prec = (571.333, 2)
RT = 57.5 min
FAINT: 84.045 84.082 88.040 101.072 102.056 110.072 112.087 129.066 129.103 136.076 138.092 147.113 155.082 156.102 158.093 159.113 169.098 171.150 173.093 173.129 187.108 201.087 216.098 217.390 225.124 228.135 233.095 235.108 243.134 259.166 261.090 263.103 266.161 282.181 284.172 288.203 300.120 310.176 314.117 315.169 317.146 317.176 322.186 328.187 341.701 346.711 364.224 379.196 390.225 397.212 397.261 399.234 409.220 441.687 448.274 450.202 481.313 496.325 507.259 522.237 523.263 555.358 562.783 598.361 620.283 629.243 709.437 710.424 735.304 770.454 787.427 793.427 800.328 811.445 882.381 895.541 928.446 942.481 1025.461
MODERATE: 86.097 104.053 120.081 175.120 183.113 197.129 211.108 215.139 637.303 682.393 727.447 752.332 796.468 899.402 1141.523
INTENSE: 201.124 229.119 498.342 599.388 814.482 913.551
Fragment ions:
175.120: y1 +R
288.203: y2 +L
498.342: y4 +PL
599.388: y5 +T
727.447: y6 +Q
364.224: y6++
814.482: y7 +S
913.551: y8 +V
229.119: b2 +EV
328.187: b3 +V
158.093: y1-NH3
481.313: y4-NH3
709.437: y6-H2O
710.424: y6-NH3
796.468: y7-H2O
399.234: y7-NH3++
895.541: y8-H2O
448.274: y8-H2O++
211.108: b2-H2O
310.176: b3-H2O
397.212: b4-H2O
102.056: a1
201.124: a2
159.113: int VS-CO
169.098: int VS-H2O
187.108: int VS
216.098: int SQ
315.169: int VSQ
317.146: int SQT
84.045: E-H2O immonium
86.097: L/I immonium
101.072: Q immonium
112.087: R-NH3 immonium
ID: EVVSQTPLLR 99%
Chemical formula: C50H88N14O16
Calculated monoisotopic mass: 1140.6503 Da
Backbone bonds with an ion: 7 of 9
From protein: PHD and RING finger domain-containing protein 1 (PHRF1, Q9P1Y6)
Species: Homo sapiens
Neutral mass: 1140.651 Da
Order not fixed by the main ion series: E1-V2, P7-L8

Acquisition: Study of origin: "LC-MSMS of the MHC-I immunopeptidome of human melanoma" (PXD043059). Material from Homo sapiens was analysed. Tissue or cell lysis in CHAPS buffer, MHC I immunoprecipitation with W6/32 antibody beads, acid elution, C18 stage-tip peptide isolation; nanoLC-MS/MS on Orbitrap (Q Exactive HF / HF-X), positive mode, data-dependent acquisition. Experimental condition: extract: MHC class I immunoprecipitated peptides. The spectra come from peptides that were not subjected to protease digestion.